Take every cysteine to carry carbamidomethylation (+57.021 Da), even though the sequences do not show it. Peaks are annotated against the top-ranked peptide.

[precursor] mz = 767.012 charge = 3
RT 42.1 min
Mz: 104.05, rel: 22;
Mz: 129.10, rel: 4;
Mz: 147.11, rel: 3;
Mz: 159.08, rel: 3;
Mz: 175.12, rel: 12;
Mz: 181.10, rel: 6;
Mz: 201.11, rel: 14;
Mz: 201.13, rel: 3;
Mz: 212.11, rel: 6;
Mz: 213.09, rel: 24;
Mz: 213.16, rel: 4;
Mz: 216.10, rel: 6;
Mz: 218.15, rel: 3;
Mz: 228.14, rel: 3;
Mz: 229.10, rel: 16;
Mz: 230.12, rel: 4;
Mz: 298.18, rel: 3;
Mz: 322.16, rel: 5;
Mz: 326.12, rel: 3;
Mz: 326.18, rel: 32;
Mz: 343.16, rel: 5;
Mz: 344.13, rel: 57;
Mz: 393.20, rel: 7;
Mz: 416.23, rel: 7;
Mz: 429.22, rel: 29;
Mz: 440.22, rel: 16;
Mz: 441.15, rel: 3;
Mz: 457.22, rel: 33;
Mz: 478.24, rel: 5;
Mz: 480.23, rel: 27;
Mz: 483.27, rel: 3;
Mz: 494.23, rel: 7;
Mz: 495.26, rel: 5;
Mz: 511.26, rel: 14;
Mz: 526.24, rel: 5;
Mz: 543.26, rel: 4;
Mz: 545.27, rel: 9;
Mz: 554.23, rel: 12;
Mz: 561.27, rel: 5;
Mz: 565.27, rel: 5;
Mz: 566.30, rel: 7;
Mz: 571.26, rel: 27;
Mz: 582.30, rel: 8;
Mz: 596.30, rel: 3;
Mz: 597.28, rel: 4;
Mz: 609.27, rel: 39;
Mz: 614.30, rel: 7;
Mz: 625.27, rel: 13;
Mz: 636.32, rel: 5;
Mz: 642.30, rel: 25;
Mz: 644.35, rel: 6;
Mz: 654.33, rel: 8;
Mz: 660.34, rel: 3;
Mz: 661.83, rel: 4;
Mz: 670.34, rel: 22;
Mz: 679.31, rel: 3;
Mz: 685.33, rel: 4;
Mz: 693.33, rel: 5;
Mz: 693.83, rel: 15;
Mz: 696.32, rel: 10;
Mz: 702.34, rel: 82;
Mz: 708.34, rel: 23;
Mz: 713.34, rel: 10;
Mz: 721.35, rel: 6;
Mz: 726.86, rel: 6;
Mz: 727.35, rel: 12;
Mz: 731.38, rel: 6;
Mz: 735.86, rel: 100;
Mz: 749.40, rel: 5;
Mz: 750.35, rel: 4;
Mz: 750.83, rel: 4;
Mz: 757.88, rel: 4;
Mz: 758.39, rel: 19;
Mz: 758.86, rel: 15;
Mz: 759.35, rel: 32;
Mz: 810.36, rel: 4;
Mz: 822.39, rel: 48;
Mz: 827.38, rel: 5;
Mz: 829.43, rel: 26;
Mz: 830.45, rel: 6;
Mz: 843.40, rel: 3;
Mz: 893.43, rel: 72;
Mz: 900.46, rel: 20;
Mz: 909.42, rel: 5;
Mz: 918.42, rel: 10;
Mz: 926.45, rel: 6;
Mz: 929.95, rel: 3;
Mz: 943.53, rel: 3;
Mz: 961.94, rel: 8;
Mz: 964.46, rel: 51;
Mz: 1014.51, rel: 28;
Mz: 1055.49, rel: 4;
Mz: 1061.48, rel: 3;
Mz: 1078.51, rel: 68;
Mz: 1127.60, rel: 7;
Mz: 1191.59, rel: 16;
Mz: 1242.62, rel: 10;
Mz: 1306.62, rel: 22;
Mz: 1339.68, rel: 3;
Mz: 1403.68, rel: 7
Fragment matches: immonium M at 104.05, y1-H2O at 129.10, y1 at 147.11, b2 at 159.08, y2-NH3 at 201.13, b3-H2O at 212.11, y2 at 218.15, b3 at 230.12, y7 at 843.40, y15-H2O^2 at 909.42, y15^2 at 918.42, y16^2 at 961.94
Putative peptide: ASAM[+15.9949]SPYM[+15.9949]NDKEVFDEYAAK
Probability: 0.90
Formula: C99H147N23O36S2
Calculated monoisotopic mass: 2297.9821 Da
Explained intensity: 5%
Bonds covered: 7 of 19
Source protein: Tyrosine decarboxylase (tdc, A0AAW8R8H0)
Position in protein: 584-603
Likely co-fragmented peptide: MPDLNAANVESAM[+15.9949]R (2+, m/z 767.86): y1 at 175.12, b2 at 229.10, y2 at 322.16, b3 at 344.13, y3 at 393.20, b4 at 457.22, y4 at 480.23, b5 at 571.26, y5 at 609.27, b6 at 642.30, y6 at 708.34, b7 at 713.34, y7 at 822.39, b8 at 827.38, y8 at 893.43, b9 at 926.45, y9 at 964.46, b10 at 1055.49, y10 at 1078.51, y11 at 1191.59, y12 at 1306.62, y13 at 1403.68

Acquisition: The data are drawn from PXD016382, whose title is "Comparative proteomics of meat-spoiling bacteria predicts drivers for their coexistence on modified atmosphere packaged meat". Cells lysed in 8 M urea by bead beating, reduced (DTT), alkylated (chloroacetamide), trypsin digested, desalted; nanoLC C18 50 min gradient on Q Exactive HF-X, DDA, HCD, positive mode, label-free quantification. Conditions of this sample: material: bacterial cells; medium: meat simulation medium; time: exponential growth phase. Protease: trypsin. Spectra were recorded on Q Exactive HF-X using HCD fragmentation.